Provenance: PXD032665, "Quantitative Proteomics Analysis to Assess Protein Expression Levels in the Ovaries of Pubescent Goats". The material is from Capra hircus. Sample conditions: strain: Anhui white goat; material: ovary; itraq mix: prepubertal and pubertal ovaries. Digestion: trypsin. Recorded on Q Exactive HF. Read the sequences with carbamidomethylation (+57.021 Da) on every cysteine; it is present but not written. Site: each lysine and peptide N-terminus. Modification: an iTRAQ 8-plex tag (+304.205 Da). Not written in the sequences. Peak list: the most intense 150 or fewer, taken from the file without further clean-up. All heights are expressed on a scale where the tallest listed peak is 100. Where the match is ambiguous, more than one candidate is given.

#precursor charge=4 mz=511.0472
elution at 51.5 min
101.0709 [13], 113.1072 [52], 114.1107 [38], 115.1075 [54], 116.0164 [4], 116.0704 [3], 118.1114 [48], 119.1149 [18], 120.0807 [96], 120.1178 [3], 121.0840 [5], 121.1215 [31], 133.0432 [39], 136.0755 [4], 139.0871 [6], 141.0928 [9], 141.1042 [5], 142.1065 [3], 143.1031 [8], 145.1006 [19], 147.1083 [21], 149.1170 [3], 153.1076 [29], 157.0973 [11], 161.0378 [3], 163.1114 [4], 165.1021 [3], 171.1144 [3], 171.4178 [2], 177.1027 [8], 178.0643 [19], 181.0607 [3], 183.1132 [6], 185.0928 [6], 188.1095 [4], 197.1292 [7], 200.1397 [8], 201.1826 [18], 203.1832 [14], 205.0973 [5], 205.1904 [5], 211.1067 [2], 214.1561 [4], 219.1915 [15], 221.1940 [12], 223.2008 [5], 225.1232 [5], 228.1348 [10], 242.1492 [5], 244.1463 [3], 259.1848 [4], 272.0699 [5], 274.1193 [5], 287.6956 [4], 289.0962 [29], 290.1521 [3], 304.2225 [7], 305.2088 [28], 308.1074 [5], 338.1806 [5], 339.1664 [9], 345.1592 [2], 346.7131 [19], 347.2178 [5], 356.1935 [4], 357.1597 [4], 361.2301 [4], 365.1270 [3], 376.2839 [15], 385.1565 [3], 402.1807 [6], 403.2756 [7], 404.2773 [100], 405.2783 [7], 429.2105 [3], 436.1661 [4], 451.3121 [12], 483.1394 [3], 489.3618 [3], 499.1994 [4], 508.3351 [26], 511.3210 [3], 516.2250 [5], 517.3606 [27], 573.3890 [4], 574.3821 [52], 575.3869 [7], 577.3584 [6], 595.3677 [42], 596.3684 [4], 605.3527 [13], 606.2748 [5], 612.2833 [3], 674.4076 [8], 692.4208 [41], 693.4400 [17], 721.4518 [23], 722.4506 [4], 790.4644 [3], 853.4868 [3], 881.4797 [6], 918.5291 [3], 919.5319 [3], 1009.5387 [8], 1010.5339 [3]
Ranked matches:
1) VLGFCQLNLPSGK, 0.99
Modified residues: only the fixed ones; Error: -2.7 ppm; Backbone bonds with an ion: 10 of 12; Observed mass: 2040.160 Da; Residues whose order the peaks leave open: L7-L9
Annotation: 101.0709 Q immonium, 113.1072 reporter ion, 114.1107 reporter ion, 115.1075 reporter ion, 118.1114 reporter ion, 119.1149 reporter ion, 120.1178 reporter ion, 121.1215 reporter ion, 133.0432 C(cam) immonium, 177.1027 internal-GF-CO, 200.1397 internal-LN-CO, 205.0973 internal-GF, 228.1348 internal-LN, 242.1492 internal-QL, 289.0962 internal-CQ, 305.2088 tag ion, 346.7131 y_4²⁺, 347.2178 y_4²⁺+i, 365.1270 internal-GFC, 376.2839 a_1, 402.1807 internal-CQL, 404.2773 b_1, 405.2783 b_1+i, 451.3121 y_1, 489.3618 a_2, 508.3351 y_2, 517.3606 b_2, 574.3821 b_3, 575.3869 b_3+i, 577.3584 y_3-H2O, 595.3677 y_3, 596.3684 y_3+i, 674.4076 y_4-H2O, 692.4208 y_4, 721.4518 b_4, 722.4506 b_4+i, 853.4868 a_5, 881.4797 b_5, 1009.5387 b_6, 1010.5339 b_6+i